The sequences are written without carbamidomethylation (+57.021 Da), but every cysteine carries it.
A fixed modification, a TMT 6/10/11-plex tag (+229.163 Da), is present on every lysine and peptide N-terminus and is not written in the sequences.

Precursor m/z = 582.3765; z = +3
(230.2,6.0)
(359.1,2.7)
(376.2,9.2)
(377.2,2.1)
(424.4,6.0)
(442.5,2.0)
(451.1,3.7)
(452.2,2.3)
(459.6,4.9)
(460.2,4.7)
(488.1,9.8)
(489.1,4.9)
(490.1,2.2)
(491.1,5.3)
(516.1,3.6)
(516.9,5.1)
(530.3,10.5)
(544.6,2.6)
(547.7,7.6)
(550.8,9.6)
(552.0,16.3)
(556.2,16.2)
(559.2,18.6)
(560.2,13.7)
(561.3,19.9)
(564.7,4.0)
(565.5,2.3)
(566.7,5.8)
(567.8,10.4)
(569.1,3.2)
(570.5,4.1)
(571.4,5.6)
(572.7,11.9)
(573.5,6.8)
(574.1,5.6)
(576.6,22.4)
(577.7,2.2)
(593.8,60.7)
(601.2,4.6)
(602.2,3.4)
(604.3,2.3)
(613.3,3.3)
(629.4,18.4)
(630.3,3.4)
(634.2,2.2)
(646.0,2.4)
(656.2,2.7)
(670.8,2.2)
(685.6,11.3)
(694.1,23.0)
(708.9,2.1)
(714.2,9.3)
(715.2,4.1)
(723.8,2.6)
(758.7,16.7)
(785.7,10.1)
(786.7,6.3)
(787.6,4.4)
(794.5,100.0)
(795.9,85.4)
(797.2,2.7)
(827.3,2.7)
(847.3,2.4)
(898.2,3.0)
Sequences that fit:
  EEILLANKK | confident
Molecular formula: C71[13C]12H144N15[15N]3O21
Monoisotopic mass: 1744.1067 Da
Mass error: +0.6 ppm
Explained intensity: 19%
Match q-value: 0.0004
Protein: Delta-1-pyrroline-5-carboxylate synthase (Aldh18a1, Q9Z110)
Residues: 401-409
Organism: Mus musculus
Fragment annotation: 376.2 [y1]; 377.2 [y1 13C]; 488.1 [b2]; 572.7 [y6 2+]; 576.6 [precursor-H2O 3+]; 601.2 [b3]; 629.4 [y7 2+]; 685.6 [b8 2+]; 694.1 [y8 2+]; 714.2 [b4]; 715.2 [b4 13C]; 827.3 [b5]

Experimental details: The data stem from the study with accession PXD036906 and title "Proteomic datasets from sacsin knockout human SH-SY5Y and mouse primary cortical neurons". The analysed material came from Mus musculus. Proteins were subjected to digestion with trypsin. Fragmentation method: CID. Fragment m/z values are accurate only to about 0.5.